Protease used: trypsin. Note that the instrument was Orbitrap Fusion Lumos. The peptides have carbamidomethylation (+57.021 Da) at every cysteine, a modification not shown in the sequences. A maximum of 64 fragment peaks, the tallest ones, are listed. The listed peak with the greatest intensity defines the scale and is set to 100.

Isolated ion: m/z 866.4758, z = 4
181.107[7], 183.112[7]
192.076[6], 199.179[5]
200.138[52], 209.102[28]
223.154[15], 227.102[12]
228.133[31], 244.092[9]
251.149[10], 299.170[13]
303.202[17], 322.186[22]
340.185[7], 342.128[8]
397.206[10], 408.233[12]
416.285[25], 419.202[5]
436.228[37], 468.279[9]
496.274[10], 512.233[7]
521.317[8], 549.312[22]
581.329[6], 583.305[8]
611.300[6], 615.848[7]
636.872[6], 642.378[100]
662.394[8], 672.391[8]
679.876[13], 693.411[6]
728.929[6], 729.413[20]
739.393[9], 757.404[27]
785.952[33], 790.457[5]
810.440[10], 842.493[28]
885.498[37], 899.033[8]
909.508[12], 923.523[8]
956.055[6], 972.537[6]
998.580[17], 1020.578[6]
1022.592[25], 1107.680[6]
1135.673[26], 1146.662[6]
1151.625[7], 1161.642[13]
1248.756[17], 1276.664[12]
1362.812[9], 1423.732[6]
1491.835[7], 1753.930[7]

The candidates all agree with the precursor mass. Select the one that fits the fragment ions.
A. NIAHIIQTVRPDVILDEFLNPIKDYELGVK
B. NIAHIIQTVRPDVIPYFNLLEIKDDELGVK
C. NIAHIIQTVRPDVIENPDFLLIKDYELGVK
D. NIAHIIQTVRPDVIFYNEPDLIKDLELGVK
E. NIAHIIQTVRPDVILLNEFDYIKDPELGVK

Result: E, NIAHIIQTVRPDVILLNEFDYIKDPELGVK. Looking at matched b and y ions, we get 16 for A, 12 for B, 12 for C, 12 for D and 25 for E.

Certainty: high
Annotation: 181.107 int AH-CO | 200.138 a2 | 209.102 int AH | 223.154 int HI-CO | 227.102 int PE | 228.133 b2 | 244.092 int NE | 251.149 int HI | 299.170 b3 | 303.202 y3 | 322.186 int IAH | 340.185 int PEL | 342.128 int DPE | 397.206 int PELG | 408.233 a4 | 416.285 y4 | 419.202 b4-NH3 | 436.228 b4 | 496.274 int PELGV | 521.317 a5 | 549.312 b5 | 581.329 y10^2 | 642.378 y6 | 662.394 b6 | 679.876 b12^2 | 729.413 b13^2 | 739.393 y7-H2O | 757.404 y7 | 785.952 b14^2 | 790.457 b7 | 842.493 b15^2 | 885.498 y8 | 899.033 b16^2 | 956.055 b17^2 | 998.580 y9 | 1020.578 b18^2 | 1146.662 b10 | 1151.625 b20^2 | 1161.642 y10 | 1276.664 y11 | 1423.732 y12